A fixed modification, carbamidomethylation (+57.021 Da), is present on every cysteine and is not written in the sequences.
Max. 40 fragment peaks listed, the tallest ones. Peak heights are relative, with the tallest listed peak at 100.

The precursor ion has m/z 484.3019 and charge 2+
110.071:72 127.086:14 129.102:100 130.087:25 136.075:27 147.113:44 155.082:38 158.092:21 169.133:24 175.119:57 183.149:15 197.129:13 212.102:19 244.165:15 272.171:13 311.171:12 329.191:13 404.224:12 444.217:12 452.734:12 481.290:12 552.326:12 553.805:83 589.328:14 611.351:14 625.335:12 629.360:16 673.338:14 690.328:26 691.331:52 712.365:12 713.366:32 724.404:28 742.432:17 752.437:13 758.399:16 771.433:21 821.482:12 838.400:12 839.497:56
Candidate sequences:
  KPIQSGPLK | 99%
Molecular formula: C44H78N12O12
Share of listed intensity explained: 26%
Bond coverage: 4 of 8
Protein match: MICOS complex subunit MIC60 (IMMT, F1MXX0)
Position in protein: 102-110
Measured neutral mass: 966.589 Da
Residues the ladder does not order: P2-I3, Q4-G6, P7-L8
Fragment assignments: [(129.102, "y(1)-H2O"), (839.497, "y(8)"), (147.113, "y(1)"), (130.087, "y(1)-NH3"), (629.360, "y(6)"), (611.351, "b(6)"), (821.482, "b(8)")]

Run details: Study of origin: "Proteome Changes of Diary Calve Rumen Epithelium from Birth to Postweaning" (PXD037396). The origin of the sample is Bos taurus. Conditions of this sample: strain: Holstein; material: rumen epithelium. Cleaved with trypsin. Data were collected with HCD fragmentation on Q Exactive HF.